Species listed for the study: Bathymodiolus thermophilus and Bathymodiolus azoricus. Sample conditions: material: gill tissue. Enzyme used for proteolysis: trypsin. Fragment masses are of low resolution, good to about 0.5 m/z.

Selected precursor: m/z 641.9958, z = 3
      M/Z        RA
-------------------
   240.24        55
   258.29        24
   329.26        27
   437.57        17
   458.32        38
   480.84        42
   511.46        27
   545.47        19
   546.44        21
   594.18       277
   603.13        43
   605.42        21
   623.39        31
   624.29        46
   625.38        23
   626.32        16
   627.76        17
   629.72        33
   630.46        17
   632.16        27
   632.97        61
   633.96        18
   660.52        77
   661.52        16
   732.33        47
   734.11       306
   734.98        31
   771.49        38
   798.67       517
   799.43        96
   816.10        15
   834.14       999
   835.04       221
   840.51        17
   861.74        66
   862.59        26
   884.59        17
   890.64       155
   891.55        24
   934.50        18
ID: GSIAEFDIMSGKDVVVEK
Est. probability: 0.99
Modifications: none; Formula: C84H138N20O29S; Monoisotopic mass: 1922.9659 Da; Error: -0.2 ppm; Share of listed intensity explained: 71%; Bond coverage: 7 of 17; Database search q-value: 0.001; Precursor neutral mass: 1922.966 Da
What each peak is:
  480.84 y9 2+
  603.13 y11 2+ +IM
  660.52 y12 2+ +D
  734.11 y13 2+ +F
  798.67 y14 2+ +E
  834.14 y15 2+ +A
  890.64 y16 2+ +I
  329.26 b4
  458.32 b5 +E
  605.42 b6 +F
  240.24 b3-H2O
  594.18 y16 3+ or y11-H2O 2+